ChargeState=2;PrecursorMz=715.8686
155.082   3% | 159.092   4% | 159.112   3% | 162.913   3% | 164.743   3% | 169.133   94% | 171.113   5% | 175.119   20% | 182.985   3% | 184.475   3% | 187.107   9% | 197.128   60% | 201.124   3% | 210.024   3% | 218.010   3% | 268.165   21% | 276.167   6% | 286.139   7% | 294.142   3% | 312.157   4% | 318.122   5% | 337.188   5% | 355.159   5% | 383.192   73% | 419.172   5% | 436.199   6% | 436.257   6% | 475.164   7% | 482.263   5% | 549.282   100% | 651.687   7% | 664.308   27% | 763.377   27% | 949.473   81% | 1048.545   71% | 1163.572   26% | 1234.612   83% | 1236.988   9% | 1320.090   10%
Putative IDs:
* PVADVSVVDLTC[Carbamidomethyl]R: 0.99
Modifications: carbamidomethylation on C12
Monoisotopic mass: 1429.7235 Da
Intensity explained: 89%
Bond coverage: 9 of 12
Measured neutral mass: 1429.723 Da
Order not fixed by the main ion series: P1-V2, S6-V7, T11-C12
Annotation: 175.119 is y1, 436.199 is y3, 549.282 is y4, 664.308 is y5, 763.377 is y6, 949.473 is y8, 1048.545 is y9, 1163.572 is y10, 1234.612 is y11, 197.128 is b2, 268.165 is b3, 383.192 is b4, 482.263 is b5, 318.122 is y2-NH3, 419.172 is y3-NH3, 169.133 is a2, 159.112 is int. VS-CO, 171.113 is int. VA, 187.107 is int. VS, 286.139 is int. VAD

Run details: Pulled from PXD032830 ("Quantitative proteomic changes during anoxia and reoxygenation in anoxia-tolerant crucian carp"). The sample: organism: Carassius carassius. Protease for the digest: trypsin. The measurements were made on Q Exactive.